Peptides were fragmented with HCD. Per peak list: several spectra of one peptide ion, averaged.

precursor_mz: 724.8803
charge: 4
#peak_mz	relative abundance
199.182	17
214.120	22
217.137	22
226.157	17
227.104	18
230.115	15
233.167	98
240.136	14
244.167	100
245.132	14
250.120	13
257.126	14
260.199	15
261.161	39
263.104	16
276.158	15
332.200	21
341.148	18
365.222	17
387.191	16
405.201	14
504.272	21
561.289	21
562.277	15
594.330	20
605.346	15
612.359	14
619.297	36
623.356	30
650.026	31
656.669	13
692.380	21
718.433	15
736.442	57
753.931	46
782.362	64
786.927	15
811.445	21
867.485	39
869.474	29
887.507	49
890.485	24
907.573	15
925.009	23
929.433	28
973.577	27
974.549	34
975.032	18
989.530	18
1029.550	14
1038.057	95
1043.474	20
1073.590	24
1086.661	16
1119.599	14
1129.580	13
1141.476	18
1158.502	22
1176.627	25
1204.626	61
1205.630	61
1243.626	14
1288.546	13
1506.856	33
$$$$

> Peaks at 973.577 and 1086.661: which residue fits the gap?
The gap equals 113.084 and corresponds to leucine or isoleucine (L/I), which has a residue mass of 113.084.

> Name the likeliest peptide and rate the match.
FIAAAANYPENIDPWHILQTGGKEIK
Match confidence: 99%

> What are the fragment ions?
260.199 y2 | 973.577 y9 | 1086.661 y10 | 612.359 y11(2+) | 1506.856 y13 | 753.931 y13(2+) | 811.445 y14(2+) | 925.009 y16(2+) | 989.530 y17(2+) | 1038.057 y18(2+) | 692.380 y18(3+) | 1119.599 y19(2+) | 261.161 b2 | 332.200 b3 | 1029.550 y18-NH3(2+) | 233.167 a2 | 214.120 internal AAA | 257.126 internal AAN | 341.148 internal PEN

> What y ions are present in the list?
y2, y9, y10, y11, y13, y14, y16, y17, y18 and y19.

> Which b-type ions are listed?
b2 and b3.

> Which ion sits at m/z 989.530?
m/z 989.530 = y17(2+); the last 17 residues (ENIDPWHILQTGGKEIK), charge 2+.

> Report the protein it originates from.
NADPH-dependent aldehyde reductase YqhD (yqhD, Q46856), residues 103 to 128.